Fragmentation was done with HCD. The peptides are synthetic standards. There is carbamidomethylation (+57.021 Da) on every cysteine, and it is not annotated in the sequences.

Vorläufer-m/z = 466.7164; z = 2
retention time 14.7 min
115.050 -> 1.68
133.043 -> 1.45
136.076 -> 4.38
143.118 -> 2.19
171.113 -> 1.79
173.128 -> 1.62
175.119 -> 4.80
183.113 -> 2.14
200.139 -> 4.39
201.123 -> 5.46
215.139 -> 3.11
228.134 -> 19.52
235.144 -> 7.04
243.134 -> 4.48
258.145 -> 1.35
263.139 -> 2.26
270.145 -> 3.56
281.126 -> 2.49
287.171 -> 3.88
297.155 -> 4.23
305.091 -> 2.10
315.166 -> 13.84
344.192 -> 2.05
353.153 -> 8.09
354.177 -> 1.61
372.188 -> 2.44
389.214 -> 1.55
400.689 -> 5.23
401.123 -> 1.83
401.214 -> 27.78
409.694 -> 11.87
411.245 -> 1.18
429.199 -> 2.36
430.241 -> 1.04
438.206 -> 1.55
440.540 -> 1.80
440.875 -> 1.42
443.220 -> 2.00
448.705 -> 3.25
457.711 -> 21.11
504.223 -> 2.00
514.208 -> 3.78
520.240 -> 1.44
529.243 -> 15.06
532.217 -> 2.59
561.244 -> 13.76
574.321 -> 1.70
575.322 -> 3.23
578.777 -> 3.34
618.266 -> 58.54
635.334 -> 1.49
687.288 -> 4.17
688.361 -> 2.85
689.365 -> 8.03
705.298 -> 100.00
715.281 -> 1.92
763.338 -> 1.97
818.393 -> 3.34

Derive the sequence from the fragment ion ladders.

For the precursor at m/z 466.7164 in charge state 2+, the neutral mass is 931.418 Da.

Beginning at water plus a proton (19.018), read the y ions from the C-terminus:
y1 175.119: +156.101 = R
y3 401.214: +226.095 = maybe E + P; order not shown
y4 561.244: +160.030 = C(+57.02)
y5 618.266: +57.022 = G
y6 705.298: +87.032 = S
Spacing between the final y ion and MH+: 227.13 = maybe A + R, or L/I + N, or Q + V; order not shown

b-ion ladder, read starting at the N-terminus, from a single proton (1.007):
b(n) 115.050: +114.043 = perhaps N, or G + G
b(n) 228.134: +113.084 = L/I
b(n) 315.166: +87.032 = S
b(n) 372.188: +57.022 = G
b(n) 532.217: +160.029 = C(+57.02)
Step from the final b ion to the whole peptide (MH+ - H2O): 382.20 = a gap that this step does not resolve

These steps get as far as [114.043]LSGC[226.095]R, leaving the gaps open. Any L could be I.

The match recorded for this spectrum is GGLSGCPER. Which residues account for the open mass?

GG accounts for the 114.043 gap (calc. 114.043).
PE accounts for the 226.095 gap (calc. 226.095).
The whole peptide comes to 931.418 Da, against 931.418 measured.

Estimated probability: 99%
Annotation:
y6	705.298
y5	618.266
y3	401.214
precursor-H2O^2	457.711
b3	228.134
b4	315.166
y4	561.244
y7^2	409.694
y6^2	353.153
int. LS	201.123
y7-H2O^2	400.689
y1	175.119
a3	200.139
b4-H2O	297.155
y6-H2O	687.288
a4	287.171
b6-H2O	514.208
b6	532.217
y4^2	281.126
b5	372.188
y8-H2O^2	429.199
int. GL-CO	143.118
int. LS-H2O	183.113
int. SGC	305.091
a5	344.192
a6	504.223
int. GL	171.113
b2	115.050
int. LS-CO	173.128
b5-H2O	354.177
y8^2	438.206
imm C(cam)	133.043
int. GLS	258.145